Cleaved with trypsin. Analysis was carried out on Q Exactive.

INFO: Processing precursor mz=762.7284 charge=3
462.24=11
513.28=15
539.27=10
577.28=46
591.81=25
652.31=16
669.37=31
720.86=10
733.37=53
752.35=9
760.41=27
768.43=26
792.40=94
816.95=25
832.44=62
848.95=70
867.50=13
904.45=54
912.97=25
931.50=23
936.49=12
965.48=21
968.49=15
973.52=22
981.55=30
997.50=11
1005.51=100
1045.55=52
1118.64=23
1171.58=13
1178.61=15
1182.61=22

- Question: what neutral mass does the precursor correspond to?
  2285.163 Da, i.e. (m/z − 1.00728) × 3.

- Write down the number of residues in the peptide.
  22 amino acid residues.

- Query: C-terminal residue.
  R (arginine).

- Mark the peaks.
  577.28: y5+ | 733.37: y7+ +GV | 832.44: y8+ +V | 931.50: y9+ +V | 1045.55: y10+ +N | 1182.61: y11+ +H | 591.81: y11++ | 792.40: y16++ | 848.95: y17++ +L | 912.97: y18++ +Q | 1005.51: y20++ +GQ | 462.24: b4+ | 760.41: b7+ +QLG | 904.45: b9+ +SG | 513.28: y5-CH4SO+ | 669.37: y7-CH4SO+ | 768.43: y8-CH4SO+ | 981.55: y10-CH4SO+ | 816.95: y17-CH4SO++ | 973.52: y20-CH4SO++ | 968.49: b19-H2O++

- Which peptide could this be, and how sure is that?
  1. YLGQQLGSGSLHNVVGVPM(+15.99)SAR: 0.99

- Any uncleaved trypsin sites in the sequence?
  There are none.

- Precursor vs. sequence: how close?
  The calculated m/z comes out at 762.7268, for an error of +2.1 ppm.

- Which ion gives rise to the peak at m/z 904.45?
  The ion observed at m/z 904.45 is b9+. It represents the first 9 residues (YLGQQLGSG), charge 1+.

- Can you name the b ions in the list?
  b4, b7 and b9.